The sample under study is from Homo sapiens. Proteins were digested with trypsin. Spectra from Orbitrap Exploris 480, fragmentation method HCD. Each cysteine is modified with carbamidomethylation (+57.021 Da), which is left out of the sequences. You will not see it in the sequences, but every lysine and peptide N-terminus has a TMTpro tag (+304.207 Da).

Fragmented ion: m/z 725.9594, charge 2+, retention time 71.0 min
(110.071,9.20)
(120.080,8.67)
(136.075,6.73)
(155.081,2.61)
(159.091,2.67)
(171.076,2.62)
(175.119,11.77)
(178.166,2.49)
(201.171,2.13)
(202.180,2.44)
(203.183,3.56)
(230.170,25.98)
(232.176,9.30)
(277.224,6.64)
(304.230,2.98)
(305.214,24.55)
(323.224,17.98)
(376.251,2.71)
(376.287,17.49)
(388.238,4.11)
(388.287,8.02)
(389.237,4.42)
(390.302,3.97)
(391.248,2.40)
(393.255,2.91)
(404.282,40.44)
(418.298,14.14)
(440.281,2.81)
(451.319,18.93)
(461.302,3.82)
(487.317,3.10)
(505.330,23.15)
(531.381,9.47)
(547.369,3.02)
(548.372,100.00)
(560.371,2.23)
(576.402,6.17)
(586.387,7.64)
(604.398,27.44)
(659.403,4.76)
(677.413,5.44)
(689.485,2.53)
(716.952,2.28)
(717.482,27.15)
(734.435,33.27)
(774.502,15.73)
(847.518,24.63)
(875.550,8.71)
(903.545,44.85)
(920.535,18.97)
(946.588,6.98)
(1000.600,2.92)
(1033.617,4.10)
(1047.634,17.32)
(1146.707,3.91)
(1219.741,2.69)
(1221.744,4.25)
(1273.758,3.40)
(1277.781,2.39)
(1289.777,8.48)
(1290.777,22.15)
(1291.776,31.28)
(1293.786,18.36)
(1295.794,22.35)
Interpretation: VTVLGQ[Deamidated]PK, probability 99%
Elemental formula: C54[13C]14H117N11[15N]4O18
Calculated mass: 1449.9052 Da
Intensity explained: 59%
Bond coverage: 7 of 7
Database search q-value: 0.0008
Annotation:
451.319: y1
548.372: y2
677.413: y3
734.435: y4
847.518: y5
946.588: y6
1047.634: y7
404.282: b1
505.330: b2
604.398: b3
717.482: b4
774.502: b5
903.545: b6
1000.600: b7
659.403: y3-H2O
487.317: b2-H2O
586.387: b3-H2O
376.287: a1
576.402: a3
689.485: a4
875.550: a6
716.952: precursor-H2O++
305.214: intact tag